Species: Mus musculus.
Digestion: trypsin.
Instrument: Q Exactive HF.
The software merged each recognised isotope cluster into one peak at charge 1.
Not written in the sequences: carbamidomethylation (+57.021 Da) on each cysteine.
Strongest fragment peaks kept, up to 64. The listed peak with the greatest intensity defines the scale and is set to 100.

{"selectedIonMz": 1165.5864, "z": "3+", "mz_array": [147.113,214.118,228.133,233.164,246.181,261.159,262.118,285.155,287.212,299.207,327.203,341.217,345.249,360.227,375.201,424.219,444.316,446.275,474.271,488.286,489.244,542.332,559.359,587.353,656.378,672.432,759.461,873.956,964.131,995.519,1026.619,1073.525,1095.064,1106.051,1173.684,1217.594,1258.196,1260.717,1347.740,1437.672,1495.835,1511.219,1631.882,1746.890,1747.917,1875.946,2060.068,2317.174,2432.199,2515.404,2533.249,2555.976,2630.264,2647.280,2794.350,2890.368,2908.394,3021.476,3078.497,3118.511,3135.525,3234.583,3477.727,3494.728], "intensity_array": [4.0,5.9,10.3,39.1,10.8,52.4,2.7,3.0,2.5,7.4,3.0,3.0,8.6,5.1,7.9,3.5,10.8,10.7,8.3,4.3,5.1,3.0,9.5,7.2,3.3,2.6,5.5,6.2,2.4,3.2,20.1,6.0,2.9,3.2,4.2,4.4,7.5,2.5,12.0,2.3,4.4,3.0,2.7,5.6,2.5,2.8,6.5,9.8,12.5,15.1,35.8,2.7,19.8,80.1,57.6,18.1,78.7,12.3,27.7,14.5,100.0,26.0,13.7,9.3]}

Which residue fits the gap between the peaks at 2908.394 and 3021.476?
For a gap of 113.082, the match is leucine or isoleucine (L/I), with residue mass 113.084.

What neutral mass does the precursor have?
3493.737 Da, found by subtracting 1.00728 from the m/z and multiplying the difference by 3.

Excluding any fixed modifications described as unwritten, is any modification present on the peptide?
None.

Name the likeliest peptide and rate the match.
{"LFVGGLNFNTDEQALEDHFSSFGPISEVVVVK": "99%"}

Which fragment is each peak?
y1 147.11, y2 246.18, y3 345.25, y4 444.32, y6 672.43, y7 759.46, y10 1026.62, y11 1173.68, y12 1260.72, y13 1347.74, y15 1631.88, y16 1746.89, y16(2+) 873.96, y17 1875.95, y19 2060.07, y21 2317.17, y22 2432.20, y23 2533.25, y24 2647.28, y25 2794.35, y26 2908.39, y27 3021.48, y28 3078.50, y29 3135.53, y30 3234.58, b2 261.16, b3 360.23, b5 474.27, b6 587.35, y24-17 2630.26, y26-18 2890.37, y29-17 3118.51, a2 233.16, a5 446.28, a6 559.36, precursor 3494.73, internal VGG 214.12, internal LN 228.13, internal NF 262.12, internal GLN 285.16, internal VGGL 327.20, internal LNF 375.20, internal LNFN 489.24

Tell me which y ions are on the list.
y1, y2, y3, y4, y6, y7, y10, y11, y12, y13, y15, y16, y17, y19, y21, y22, y23, y24, y25, y26, y27, y28, y29 and y30.

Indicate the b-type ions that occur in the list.
b2, b3, b5 and b6.

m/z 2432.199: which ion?
Identity of m/z 2432.199: y22 - the last 22 residues (DEQALEDHFSSFGPISEVVVVK), charge 1+.

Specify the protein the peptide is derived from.
RNA-binding protein 3 (Rbm3, O89086), residues 8 to 39.